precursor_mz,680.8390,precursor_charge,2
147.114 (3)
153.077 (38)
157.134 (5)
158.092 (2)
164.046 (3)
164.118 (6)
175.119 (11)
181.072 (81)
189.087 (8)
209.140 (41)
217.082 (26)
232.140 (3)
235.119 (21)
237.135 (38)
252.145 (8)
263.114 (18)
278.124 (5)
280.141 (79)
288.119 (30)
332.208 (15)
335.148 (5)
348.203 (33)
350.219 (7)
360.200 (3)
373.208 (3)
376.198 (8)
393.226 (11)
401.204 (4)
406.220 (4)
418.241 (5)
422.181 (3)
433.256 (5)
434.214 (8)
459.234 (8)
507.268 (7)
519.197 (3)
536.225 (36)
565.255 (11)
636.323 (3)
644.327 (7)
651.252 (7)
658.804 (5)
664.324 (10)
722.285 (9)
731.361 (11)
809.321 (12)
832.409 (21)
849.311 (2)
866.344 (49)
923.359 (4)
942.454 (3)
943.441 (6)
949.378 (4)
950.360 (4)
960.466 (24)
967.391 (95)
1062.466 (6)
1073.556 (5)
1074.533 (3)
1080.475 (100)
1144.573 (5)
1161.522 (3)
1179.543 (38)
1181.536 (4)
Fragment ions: 175.12 y1 +R, 232.14 y2 +G, 360.20 y3 +Q, 507.27 y4 +F, 644.33 y5 +H, 731.36 y6 +S, 832.41 y7 +T, 960.47 y8 +Q, 1073.56 y9 +I, 217.08 b2 +SE, 288.12 b3 +A, 401.20 b4 +I, 158.09 y1-NH3, 942.45 y8-H2O, 943.44 y8-NH3, 189.09 a2, 373.21 a4
Matches:
1. SEAIQTSHFQGR (prob. 99%)
Modified residues: none
Elemental formula: C57H89N19O20
Monoisotopic mass: 1359.6531 Da
Mass error: +7.6 ppm
Intensity explained: 17%
Bond coverage: 10 of 11
From protein: Focadhesin (FOCAD, Q5VW36)
Taxon: Homo sapiens
Observed mass: 1359.663 Da

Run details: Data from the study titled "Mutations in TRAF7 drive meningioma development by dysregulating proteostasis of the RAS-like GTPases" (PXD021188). The sample analysed here came from Homo sapiens. Sample conditions: material: primary meningeal cells; extract: tryptic digest, total proteome. Digestion of the proteins employed trypsin. The spectra were recorded on Q Exactive HF.